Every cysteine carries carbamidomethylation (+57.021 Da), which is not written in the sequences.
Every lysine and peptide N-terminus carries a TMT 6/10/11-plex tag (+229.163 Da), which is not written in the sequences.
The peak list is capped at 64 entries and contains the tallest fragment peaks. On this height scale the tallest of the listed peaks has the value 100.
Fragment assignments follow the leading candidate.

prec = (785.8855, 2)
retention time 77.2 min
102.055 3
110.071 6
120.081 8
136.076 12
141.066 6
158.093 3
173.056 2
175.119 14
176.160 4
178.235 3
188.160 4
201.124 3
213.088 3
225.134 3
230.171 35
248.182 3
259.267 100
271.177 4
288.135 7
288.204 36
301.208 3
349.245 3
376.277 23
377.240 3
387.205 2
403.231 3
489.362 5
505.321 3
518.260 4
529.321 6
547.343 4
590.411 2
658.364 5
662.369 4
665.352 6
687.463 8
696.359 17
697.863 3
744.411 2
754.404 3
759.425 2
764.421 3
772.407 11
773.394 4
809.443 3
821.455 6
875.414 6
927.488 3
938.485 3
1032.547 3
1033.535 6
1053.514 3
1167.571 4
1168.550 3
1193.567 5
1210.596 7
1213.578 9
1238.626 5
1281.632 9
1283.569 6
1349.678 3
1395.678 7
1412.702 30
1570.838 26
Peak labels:
| m/z | ion |
|---|---|
| 175.119 | y1 +R |
| 288.204 | y2 +I |
| 403.231 | y3 +D |
| 518.260 | y4 +D |
| 875.414 | y7 +IED |
| 377.240 | b1 +F |
| 696.359 | b4 +GFD |
| 809.443 | b5 +I |
| 938.485 | b6 +E |
| 1053.514 | b7 +D |
| 1168.550 | b8 +D |
| 1283.569 | b9 +D |
| 158.093 | y1-17 |
| 271.177 | y2-17 |
| 349.245 | a1 |
| 102.055 | immonium E |
| 120.081 | immonium F |
| 230.171 | whole tag |
Possible identities:
- FGFDIEDDDIR: 99%
Modifications: only the fixed ones
Elemental formula: C67[13C]4H104N15[15N]O24
Calculated monoisotopic mass: 1569.7514 Da
Explained intensity: 29%
Protein's organism: Bacillus subtilis

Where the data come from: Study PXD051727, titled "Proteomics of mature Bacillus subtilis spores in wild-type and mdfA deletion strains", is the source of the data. The specimen is from Bacillus subtilis PY79. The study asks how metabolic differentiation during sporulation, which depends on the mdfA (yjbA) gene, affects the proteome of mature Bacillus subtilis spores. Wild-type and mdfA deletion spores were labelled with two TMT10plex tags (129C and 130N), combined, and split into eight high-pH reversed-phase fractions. Recorded for this sample: strain: PY79; material: mature spores; extract: high pH reversed-phase peptide fraction; fraction: 2. Digestion of the proteins employed trypsin. These spectra were measured on Orbitrap Fusion.